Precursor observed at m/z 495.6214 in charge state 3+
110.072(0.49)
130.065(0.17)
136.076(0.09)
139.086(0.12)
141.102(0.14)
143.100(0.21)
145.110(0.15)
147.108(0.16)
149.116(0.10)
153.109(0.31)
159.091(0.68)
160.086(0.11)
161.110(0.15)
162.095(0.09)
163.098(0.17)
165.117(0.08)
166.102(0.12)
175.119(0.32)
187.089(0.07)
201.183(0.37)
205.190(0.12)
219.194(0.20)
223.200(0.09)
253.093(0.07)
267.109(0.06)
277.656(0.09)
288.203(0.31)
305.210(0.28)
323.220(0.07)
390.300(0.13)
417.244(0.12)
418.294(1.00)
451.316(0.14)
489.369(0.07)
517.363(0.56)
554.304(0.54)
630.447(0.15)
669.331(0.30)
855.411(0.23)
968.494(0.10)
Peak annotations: 110.072 [H immonium]; 159.091 [W immonium]; 175.119 [y1]; 253.093 [internal-DH]; 267.109 [internal-HE]; 277.656 [y4++]; 288.203 [y2]; 305.210 [whole tag]; 390.300 [a1]; 417.244 [y3]; 418.294 [b1]; 489.369 [a2]; 517.363 [b2]; 554.304 [y4]; 630.447 [b3]; 669.331 [y5]; 855.411 [y6]; 968.494 [y7]
Proposed peptides:
  [+304.2054]-IVLWDHELR | 0.99
PTMs: an iTRAQ 8-plex tag on the N-terminus; Chemical formula: C62[13C]7H109N18[15N]O17; Mass error: -2.0 ppm; Intensity explained: 63%; Order not fixed by the main ion series: none

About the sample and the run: Organism(s): Acanthochromis polyacanthus. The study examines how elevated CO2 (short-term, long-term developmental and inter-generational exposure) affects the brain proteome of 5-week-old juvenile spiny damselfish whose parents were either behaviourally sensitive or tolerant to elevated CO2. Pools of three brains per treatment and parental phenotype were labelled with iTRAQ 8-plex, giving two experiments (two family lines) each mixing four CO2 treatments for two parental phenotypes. Conditions of this sample: material: whole brain; time: juvenile, 5 weeks old; extract: protein, tryptic peptides, SCX fractionated; mixed channels: control and elevated CO2 (short-term, long-term, inter-generational) for sensitive and tolerant parental phenotypes. Protease: trypsin. MS used: Q Exactive HF.